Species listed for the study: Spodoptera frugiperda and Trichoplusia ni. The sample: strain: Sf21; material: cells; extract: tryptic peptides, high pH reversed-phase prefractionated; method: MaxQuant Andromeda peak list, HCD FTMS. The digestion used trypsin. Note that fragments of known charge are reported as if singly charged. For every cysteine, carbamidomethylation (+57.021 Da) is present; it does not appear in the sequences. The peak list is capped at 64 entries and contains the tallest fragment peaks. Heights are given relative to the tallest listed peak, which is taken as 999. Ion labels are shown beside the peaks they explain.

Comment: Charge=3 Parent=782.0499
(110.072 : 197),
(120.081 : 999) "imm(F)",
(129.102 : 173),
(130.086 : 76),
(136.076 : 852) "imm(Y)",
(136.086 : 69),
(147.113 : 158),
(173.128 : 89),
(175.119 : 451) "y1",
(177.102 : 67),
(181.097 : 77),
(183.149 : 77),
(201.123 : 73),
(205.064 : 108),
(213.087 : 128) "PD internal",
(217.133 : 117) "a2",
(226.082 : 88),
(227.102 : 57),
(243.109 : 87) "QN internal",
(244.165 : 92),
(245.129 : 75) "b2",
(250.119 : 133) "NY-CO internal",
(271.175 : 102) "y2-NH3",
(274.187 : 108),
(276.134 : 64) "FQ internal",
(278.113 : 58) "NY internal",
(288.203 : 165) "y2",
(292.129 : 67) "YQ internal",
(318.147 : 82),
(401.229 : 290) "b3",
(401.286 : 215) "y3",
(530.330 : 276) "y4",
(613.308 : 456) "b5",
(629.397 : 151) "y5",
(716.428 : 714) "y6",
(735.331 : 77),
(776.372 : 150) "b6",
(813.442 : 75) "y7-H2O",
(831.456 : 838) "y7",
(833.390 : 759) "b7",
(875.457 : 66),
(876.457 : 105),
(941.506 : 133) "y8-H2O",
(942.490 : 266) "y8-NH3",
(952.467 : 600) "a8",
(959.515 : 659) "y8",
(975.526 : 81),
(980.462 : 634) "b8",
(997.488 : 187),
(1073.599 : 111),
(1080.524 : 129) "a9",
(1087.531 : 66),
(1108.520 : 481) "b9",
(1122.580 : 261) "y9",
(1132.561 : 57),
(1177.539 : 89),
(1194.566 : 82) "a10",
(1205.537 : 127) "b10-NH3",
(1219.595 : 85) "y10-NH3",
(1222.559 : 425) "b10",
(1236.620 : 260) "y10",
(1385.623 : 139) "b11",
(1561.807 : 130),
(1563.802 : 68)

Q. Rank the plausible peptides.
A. PFRPDYGFQNYQDSVEILR
Estimated confidence: very strong
Alternative assignments: n/a

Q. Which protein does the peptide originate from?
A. SFRICE_024929 (SFRICE_024929, A0A2H1W0N5, Spodoptera frugiperda), residues 381 to 399; it is shared, with other genes numbering 2.